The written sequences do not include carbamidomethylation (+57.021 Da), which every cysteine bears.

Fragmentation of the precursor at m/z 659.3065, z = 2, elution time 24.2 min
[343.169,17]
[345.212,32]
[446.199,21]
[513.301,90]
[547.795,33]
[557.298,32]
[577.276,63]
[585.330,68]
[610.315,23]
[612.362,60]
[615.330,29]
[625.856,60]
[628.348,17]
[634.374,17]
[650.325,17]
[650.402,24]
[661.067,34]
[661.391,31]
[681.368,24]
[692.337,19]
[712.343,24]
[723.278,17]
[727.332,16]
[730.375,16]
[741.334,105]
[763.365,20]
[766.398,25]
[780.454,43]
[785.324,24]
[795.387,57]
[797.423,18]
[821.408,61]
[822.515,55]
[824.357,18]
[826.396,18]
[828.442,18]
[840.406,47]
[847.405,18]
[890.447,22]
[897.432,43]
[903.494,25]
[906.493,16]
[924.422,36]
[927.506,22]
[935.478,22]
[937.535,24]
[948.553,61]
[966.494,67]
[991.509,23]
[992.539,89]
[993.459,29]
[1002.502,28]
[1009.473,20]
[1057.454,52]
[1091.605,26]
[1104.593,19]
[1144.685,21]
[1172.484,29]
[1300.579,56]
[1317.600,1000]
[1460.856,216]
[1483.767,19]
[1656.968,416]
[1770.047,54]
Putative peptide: (fo)-RFFFDVGCNK, probability 25%; alternatively something else, probability 75%
Fragment assignments:
[343.169,17] ?
[345.212,32] ?
[446.199,21] ?
[513.301,90] ?
[547.795,33] ?
[557.298,32] ?
[577.276,63] y5
[585.330,68] ?
[610.315,23] ?
[612.362,60] ?
[615.330,29] ?
[625.856,60] ?
[628.348,17] ?
[634.374,17] ?
[650.325,17] ?
[650.402,24] ?
[661.067,34] ?
[661.391,31] ?
[681.368,24] ?
[692.337,19] ?
[712.343,24] ?
[723.278,17] ?
[727.332,16] ?
[730.375,16] ?
[741.334,105] b5
[763.365,20] ?
[766.398,25] ?
[780.454,43] ?
[785.324,24] ?
[795.387,57] ?
[797.423,18] ?
[821.408,61] ?
[822.515,55] ?
[824.357,18] ?
[826.396,18] ?
[828.442,18] ?
[840.406,47] b6
[847.405,18] ?
[890.447,22] ?
[897.432,43] b7
[903.494,25] ?
[906.493,16] ?
[924.422,36] ?
[927.506,22] ?
[935.478,22] ?
[937.535,24] ?
[948.553,61] ?
[966.494,67] ?
[991.509,23] ?
[992.539,89] ?
[993.459,29] ?
[1002.502,28] ?
[1009.473,20] ?
[1057.454,52] b8
[1091.605,26] ?
[1104.593,19] ?
[1144.685,21] ?
[1172.484,29] ?
[1300.579,56] ?
[1317.600,1000] parent
[1460.856,216] ?
[1483.767,19] ?
[1656.968,416] ?
[1770.047,54] ?

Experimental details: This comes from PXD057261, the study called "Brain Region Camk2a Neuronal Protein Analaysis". The analysed material came from Mus musculus. The sample: extract: BONCAT-labelled protein enrichment (DBCO beads). The proteins had been digested by trypsin. The peptides were measured on timsTOF Pro.